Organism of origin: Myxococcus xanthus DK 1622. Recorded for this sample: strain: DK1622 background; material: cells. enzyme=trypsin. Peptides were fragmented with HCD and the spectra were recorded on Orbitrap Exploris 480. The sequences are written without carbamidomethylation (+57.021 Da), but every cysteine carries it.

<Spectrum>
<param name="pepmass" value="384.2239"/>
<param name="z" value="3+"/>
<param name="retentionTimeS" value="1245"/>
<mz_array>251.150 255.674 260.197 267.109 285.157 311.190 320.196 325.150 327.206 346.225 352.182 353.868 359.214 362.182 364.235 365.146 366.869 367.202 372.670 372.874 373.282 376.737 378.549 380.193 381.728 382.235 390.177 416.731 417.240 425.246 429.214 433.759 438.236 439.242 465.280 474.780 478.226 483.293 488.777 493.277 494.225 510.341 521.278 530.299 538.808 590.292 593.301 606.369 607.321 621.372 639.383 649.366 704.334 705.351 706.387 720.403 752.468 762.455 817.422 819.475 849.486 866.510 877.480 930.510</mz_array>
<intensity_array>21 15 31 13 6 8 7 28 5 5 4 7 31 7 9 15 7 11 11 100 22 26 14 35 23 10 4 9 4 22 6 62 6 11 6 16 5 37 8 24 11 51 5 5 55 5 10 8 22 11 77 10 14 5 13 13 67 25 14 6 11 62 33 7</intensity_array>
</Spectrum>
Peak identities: y2 +IK (260.197) | y3 +I (373.282) | y4 +H (510.341) | y4 2+ (255.674) | y5 +E (639.383) | y5 2+ (320.196) | y6 +L (752.468) | y6 2+ (376.737) | y7 +N (866.510) | y7 2+ (433.759) | y8 2+ +V (483.293) | b3 +GQV (285.157) | y5-H2O (621.372) | y5-H2O 2+ (311.190) | y7-NH3 (849.486) | y7-NH3 2+ (425.246) | y8-NH3 2+ (474.780) | y9-NH3 2+ (538.808) | prec-NH3 3+ (378.549) | internal HI (251.150) | internal EH (267.109) | internal VNL (327.206) | internal LEH-H2O (362.182) | internal HII (364.235) | internal LEH (380.193) | internal LEHI (493.277)
Candidates, best first: {"GQVNLEHIIK": "99%"}
Matched intensity: 58%; Bond coverage: 7 of 9; Protein: Type III secretion apparatus protein, YscI/HrpB family (MXAN_2438, Q1D9L5); Position in protein: 80-89; Order not fixed by the main ion series: G1-Q2, I9-K10